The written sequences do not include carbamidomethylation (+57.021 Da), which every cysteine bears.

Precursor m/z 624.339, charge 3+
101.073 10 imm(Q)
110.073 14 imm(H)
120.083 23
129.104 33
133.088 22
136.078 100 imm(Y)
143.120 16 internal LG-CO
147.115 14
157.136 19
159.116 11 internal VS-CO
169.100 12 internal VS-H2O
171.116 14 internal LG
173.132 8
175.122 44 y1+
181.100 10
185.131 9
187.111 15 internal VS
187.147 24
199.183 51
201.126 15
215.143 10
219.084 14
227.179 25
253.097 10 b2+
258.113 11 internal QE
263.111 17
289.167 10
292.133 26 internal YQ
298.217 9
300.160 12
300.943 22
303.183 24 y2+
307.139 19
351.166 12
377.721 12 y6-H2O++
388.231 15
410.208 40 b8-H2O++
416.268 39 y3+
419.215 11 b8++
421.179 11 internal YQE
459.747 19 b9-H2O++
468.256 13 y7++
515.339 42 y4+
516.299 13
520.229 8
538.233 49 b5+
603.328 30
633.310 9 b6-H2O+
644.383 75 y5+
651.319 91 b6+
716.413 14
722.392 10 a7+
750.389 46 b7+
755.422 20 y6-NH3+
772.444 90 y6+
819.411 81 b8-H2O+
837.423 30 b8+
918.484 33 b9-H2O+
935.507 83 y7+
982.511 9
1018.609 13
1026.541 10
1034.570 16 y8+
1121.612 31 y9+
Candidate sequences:
1) HDLGDLVSVYQEVLQR [0.99]
Chemical formula: C82H131N23O27 | Theoretical neutral mass: 1869.9585 Da | Explained intensity: 70% | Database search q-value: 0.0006 | Source protein: Phosphoribosylaminoimidazole-succinocarboxamide synthase (purC, A0A1D2K8F7) | Taxon: Brochothrix thermosphacta | Stretches of unproven order: H1-D2, L3-D5

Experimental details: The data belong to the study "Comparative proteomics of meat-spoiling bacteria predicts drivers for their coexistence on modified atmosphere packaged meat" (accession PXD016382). Sample details: material: bacterial cells; medium: meat simulation medium; time: exponential growth phase. The proteins had been digested by trypsin. The measurements used Q Exactive HF-X as the mass spectrometer and HCD for fragmentation.